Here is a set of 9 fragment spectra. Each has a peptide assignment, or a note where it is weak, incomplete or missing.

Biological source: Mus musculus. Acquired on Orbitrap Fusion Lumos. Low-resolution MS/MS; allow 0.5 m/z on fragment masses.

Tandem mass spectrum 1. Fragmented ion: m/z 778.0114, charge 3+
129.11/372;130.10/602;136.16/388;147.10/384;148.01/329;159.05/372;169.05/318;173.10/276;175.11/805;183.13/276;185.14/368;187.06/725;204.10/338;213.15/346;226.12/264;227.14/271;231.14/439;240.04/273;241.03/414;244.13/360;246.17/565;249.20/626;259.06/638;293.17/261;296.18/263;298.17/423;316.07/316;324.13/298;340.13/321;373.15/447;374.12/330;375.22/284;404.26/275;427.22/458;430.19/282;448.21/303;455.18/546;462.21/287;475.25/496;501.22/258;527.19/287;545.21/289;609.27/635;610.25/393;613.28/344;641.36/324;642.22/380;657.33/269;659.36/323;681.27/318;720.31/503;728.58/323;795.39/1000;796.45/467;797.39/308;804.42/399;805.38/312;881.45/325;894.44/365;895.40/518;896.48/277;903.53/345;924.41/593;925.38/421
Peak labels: none made
Potential peptides: none found

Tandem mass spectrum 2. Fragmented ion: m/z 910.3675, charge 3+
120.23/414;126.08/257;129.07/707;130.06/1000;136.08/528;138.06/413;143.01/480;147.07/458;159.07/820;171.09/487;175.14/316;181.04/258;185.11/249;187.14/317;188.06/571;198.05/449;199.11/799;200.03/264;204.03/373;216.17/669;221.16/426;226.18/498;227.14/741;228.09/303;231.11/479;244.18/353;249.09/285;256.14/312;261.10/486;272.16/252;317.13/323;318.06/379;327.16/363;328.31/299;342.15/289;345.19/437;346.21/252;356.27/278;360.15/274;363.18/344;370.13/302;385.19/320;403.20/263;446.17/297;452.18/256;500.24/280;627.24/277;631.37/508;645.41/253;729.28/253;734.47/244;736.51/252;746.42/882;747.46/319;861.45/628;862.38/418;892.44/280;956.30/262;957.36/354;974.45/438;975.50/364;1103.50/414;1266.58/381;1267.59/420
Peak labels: y1 147.07; y2 261.10; y3 360.15; y5 631.37; y6 746.42; y7 861.45; y8 974.45; y9 1103.50; y10 1266.58; b2 216.17; b3 363.18; y1-H2O 129.07; y3-H2O 342.15; y6-NH3 729.28; b2-H2O 198.05; b2-NH3 199.11; b3-H2O 345.19; b4-H2O 446.17; a2 188.06; Imm-F 120.23; Imm-Y 136.08; Imm-W 159.07; y6 13C 747.46; y7 13C 862.38
Potential peptides:
  NTFTAWS(+79.97)EEDSDYEIDDRDVNK | 70%
  NTFTAWSEEDS(+79.97)DYEIDDRDVNK | 20%
  NTFT(+79.97)AWSEEDSDYEIDDRDVNK | 5%
These differ only in where the modification sits.
Protein: La-related protein 1 (Larp1, Q6ZQ58)
Organism: Mus musculus

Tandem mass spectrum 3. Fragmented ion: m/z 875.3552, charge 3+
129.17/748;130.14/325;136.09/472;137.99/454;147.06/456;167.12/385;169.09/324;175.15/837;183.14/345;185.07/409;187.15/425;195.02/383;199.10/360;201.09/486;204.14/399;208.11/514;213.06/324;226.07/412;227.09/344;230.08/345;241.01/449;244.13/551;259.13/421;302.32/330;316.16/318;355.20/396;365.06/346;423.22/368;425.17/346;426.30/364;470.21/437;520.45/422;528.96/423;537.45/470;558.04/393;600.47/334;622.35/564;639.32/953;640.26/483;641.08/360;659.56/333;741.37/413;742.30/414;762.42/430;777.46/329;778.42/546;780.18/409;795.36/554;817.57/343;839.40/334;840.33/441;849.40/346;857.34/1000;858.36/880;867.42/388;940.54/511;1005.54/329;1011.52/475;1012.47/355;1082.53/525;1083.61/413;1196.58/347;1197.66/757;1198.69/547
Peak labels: none made
Potential peptides: no reliable match

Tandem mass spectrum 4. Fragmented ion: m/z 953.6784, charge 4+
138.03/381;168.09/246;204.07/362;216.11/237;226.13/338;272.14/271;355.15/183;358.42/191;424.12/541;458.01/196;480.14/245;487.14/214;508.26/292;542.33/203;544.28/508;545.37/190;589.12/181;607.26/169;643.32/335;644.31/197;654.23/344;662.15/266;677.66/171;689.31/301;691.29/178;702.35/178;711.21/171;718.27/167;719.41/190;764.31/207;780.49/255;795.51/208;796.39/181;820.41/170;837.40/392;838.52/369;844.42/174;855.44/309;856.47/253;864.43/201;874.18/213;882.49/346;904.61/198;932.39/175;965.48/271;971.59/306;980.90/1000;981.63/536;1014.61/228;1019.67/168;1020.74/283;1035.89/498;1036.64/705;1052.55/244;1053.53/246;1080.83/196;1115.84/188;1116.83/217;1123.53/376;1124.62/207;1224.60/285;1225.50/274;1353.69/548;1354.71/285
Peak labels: y2 272.14; y4 487.14; y5 544.28; y6 643.32; y7 780.49; y8 837.40; y9 965.48; y10 1052.55; y11 1123.53; y12 1224.60; y15 2+ 795.51; y17 2+ 882.49; y19 2+ 980.90; y19 3+ 654.23; y22 2+ 1115.84; y8-NH3 820.41; b21-H3PO4 2+ 1019.67; y13 or y27 2+ 1353.69; y5 13C 545.37; y11 13C 1124.62; y12 13C 1225.50
Potential peptides:
  MTPQES(+79.97)PPASSSSSQAAQPVSSHVETASQGHVGSQPR | 40%
  MTPQESPPASSSSS(+79.97)QAAQPVSSHVETASQGHVGSQPR | 10%
  MT(+79.97)PQESPPASSSSSQAAQPVSSHVETASQGHVGSQPR | 10%
  MTPQESPPAS(+79.97)SSSSQAAQPVSSHVETASQGHVGSQPR | 10%
These differ only in where the modification sits.

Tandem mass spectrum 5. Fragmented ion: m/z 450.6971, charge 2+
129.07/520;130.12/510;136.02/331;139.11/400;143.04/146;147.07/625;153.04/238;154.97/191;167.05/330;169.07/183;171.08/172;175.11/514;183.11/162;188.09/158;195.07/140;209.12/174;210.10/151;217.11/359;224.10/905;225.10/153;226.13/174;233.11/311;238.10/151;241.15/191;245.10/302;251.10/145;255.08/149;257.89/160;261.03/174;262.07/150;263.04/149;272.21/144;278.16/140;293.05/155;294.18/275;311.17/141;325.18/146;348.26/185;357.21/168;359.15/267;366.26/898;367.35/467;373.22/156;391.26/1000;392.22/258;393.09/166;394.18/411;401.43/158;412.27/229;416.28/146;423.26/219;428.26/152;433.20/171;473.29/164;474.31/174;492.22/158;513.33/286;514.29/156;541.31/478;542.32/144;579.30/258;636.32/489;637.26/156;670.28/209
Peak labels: y1 147.07; y2 294.18; y3 391.26; y5 579.30; y6 636.32; y1-H2O 129.07; y3-H2O 373.22; y4-H2O 474.31; b2-H3PO4 167.05; b3-H3PO4 224.10; b4-H3PO4 311.17; b5-H3PO4 412.27; y4 or b5-H2O 492.22; y3 13C 392.22; y6 13C 637.26
Potential peptides:
  S(+79.97)PGSTPFK | 99%
Mods: phosphorylation on S1
Formula: C37H58N9O15P
Protein: LIM and calponin homology domains-containing protein 1 (Limch1, Q3UH68)
Organism: Mus musculus

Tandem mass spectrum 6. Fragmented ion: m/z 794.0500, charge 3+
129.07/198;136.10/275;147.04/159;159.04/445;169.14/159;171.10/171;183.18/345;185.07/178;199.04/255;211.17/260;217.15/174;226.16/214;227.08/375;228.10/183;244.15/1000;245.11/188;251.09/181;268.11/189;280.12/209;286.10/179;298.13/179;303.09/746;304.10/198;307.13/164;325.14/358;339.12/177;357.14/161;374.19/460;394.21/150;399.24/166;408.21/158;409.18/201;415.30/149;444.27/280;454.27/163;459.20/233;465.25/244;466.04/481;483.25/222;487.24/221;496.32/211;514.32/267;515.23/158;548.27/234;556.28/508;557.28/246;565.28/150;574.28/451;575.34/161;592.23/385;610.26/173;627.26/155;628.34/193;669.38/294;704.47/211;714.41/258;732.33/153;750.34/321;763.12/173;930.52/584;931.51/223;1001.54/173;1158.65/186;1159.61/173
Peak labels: none made
Potential peptides: none found

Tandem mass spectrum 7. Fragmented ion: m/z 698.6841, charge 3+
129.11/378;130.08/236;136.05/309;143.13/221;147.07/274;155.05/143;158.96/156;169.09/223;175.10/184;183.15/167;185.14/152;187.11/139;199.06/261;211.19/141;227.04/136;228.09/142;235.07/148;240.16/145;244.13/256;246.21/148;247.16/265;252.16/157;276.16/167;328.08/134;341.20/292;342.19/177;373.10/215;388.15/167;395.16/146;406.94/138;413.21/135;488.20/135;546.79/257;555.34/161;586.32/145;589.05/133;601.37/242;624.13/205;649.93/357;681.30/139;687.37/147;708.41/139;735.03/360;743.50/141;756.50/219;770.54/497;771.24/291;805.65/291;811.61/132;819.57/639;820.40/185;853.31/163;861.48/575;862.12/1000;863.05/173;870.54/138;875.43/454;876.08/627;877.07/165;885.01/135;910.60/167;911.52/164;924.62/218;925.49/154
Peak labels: y1 147.07; y2 246.21; y3 413.21; b2 2+ 136.05; b3 341.20; b4 488.20; b10 2+ 586.32; b12 2+ 687.37; b16 2+ 924.62; y1-H2O 129.11; y3-H2O 395.16; b2-H2O 252.16; b13-H2O 2+ 735.03; b16-H3PO4 2+ 875.43; Imm-W 158.96
Potential peptides:
  (+42.01)-VKAFTWVCPPAMLPPS(+79.97)VK picked at isotope +1 | 75%
  (+42.01)-VKAFT(+79.97)WVCPPAMLPPSVK picked at isotope +1 | 5%
These differ only in where the modification sits.

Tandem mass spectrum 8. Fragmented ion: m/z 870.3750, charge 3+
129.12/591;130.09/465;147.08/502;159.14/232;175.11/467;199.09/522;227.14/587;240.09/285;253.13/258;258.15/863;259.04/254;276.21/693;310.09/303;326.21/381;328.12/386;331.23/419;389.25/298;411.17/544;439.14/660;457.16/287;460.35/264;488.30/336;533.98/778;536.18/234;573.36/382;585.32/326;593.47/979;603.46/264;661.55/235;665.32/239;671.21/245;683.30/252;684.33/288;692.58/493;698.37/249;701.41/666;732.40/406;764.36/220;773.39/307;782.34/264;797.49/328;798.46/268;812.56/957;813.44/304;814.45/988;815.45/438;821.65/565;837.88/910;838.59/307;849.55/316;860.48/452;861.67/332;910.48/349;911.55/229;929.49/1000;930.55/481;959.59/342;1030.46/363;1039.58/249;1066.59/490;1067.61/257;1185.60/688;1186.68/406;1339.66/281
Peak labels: y1 175.11; y3 331.23; y4 460.35; y5 573.36; y6 701.41; y7 814.45; y8 929.49; y9 1066.59; y9 2+ 533.98; y12 1339.66; b2 159.14; b23 3+ 812.56; y6-H2O 683.30; y6-NH3 684.33; y12-H2O 2+ 661.55; b10-H3PO4 1030.46; b17-H3PO4 2+ 849.55; b7-H3PO4 or b13-NH3 2+ 671.21; precursor-H3PO4 3+ 837.88; y7 13C 815.45; y8 13C 930.55; y9 13C 1067.61
Potential peptides:
  TGESARS(+79.97)EDDAASGEHDIQIEGVR | 50%
  TGES(+79.97)ARSEDDAASGEHDIQIEGVR | 30%
  T(+79.97)GESARSEDDAASGEHDIQIEGVR | 10%
These differ only in where the modification sits.
Protein: Synaptic vesicle 2-related protein (Svop, Q8BFT9)
Organism: Mus musculus

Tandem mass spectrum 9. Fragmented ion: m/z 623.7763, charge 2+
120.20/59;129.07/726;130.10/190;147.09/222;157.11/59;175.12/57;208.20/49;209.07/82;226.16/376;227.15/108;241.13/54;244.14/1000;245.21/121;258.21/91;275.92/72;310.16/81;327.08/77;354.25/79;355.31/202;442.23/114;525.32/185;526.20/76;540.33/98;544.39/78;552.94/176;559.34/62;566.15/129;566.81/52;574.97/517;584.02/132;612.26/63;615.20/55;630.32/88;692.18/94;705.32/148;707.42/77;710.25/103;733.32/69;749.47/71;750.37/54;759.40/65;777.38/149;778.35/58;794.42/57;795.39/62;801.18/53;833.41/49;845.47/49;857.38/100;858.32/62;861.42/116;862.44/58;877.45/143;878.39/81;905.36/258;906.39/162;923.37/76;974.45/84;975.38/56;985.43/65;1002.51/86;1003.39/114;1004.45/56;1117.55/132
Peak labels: y1 147.09; y2 244.14; y6 707.42; b2 258.21; b4 540.33; b8 1003.39; y2-H2O 226.16; b2-NH3 241.13; b3-H3PO4 327.08; b4-H3PO4 442.23; b6-H3PO4 630.32; b6-H2O 710.25; b7-H3PO4 777.38; b7-H2O 857.38; b8-H3PO4 905.36; b8-H2O 985.43; b9-H3PO4 1002.51; a1 129.07; precursor-H3PO4 2+ 574.97; Imm-F 120.20; b7-H3PO4 13C 778.35; b8-H3PO4 13C 906.39; b8 13C 1004.45
Potential peptides:
  RTS(+79.97)DSTFQPK | 85%
  RT(+79.97)SDSTFQPK | 5%
  RTSDS(+79.97)TFQPK | 5%
These differ only in where the modification sits.
Mods: phosphorylation on S3
Formula: C49H80N15O21P
Protein: Protein prune homolog 2 (Prune2, Q52KR3)
Organism: Mus musculus